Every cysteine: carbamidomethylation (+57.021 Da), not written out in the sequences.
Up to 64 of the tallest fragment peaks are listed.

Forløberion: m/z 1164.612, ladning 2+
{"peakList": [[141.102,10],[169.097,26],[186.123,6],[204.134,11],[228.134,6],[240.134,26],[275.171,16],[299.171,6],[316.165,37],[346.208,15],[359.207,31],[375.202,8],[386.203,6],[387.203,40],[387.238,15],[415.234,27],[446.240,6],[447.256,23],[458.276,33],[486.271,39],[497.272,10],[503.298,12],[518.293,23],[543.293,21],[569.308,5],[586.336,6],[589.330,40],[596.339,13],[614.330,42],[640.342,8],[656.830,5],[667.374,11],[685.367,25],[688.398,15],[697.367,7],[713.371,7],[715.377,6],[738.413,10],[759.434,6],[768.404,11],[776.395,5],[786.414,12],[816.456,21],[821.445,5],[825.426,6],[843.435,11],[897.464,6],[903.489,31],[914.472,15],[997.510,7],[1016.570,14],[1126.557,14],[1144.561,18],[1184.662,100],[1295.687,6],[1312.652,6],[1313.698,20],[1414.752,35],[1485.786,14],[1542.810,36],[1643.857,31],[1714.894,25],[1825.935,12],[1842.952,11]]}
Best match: APAFVQATGATEPALSGAVAATAAGK [99%]
Modified residues: none
Chemical formula: C102H166N28O34
Calculated mass: 2327.2121 Da
Intensity explained: 89%
Cleavages seen: 22 of 25
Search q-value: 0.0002
What each peak is: 1184.662: y14 | 614.330: b6 | 589.330: y7 | 387.203: b4 | 486.271: b5 | 316.165: int. PAF | 1542.810: y18 | 1414.752: y16 | 458.276: a5 | 1643.857: y19 | 359.207: a4 | 903.489: y11 | 415.234: int. PAFV | 240.134: b3 | 169.097: b2 | 685.367: b7 | 1714.894: y20 | 518.293: y6 | 447.256: y5 | 543.293: int. PAFVQ | 816.456: y10 | 1313.698: y15 | 1144.561: b12 | 275.171: y3 | 346.208: y4 | 688.398: y8 | 914.472: b10 | 1485.786: y17 | 1126.557: b12-H2O | 1016.570: y12 | 1825.935: y21-NH3 | 786.414: b8 | 843.435: b9 | 1842.952: y21 | 768.404: b8-H2O | 204.134: y2 | 141.102: a2 | 497.272: int. PALSGA | 375.202: int. FVQ | 997.510: b11-H2O | 228.134: int. VQ | 1295.687: y15-H2O | 759.434: y9 | 825.426: b9-H2O | 186.123: y2-H2O | 446.240: int. AFVQ | 299.171: int. VQA | 1312.652: b14 | 586.336: a6

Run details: The sample was sourced from Prevotella intermedia ATCC 25611 = DSM 20706. Conditions of this sample: strain: ATCC 25611. For digestion, trypsin was used. Spectrometer: Orbitrap Fusion Lumos.